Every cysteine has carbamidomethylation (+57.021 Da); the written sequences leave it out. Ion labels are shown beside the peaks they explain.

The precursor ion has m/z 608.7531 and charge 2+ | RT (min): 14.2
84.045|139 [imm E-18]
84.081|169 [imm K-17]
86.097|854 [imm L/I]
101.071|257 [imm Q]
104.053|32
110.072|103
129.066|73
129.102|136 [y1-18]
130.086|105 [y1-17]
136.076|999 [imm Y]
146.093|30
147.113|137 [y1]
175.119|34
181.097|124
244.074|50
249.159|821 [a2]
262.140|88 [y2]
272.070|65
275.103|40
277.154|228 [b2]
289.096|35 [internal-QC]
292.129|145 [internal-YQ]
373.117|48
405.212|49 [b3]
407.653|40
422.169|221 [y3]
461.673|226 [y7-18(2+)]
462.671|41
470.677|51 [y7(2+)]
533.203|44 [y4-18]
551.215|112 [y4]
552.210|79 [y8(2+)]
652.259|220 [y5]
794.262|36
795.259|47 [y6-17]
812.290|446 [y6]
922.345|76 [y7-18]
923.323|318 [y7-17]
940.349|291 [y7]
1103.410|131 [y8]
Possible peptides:
#1 IYQCTECDK (prob. 99%)
Mods: only the fixed ones | Error: +1.3 ppm | Bonds covered: 8 of 8 | Protein: PR domain zinc finger protein 10 (PRDM10, Q9NQV6) | Residues: 643-651 | Protein's organism: Homo sapiens | Measured neutral mass: 1215.492 Da | Stretches of unproven order: none

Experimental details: Sample species: Homo sapiens. Experimental condition: strain: LoVo. enzyme=trypsin. Fragment ions were generated by HCD.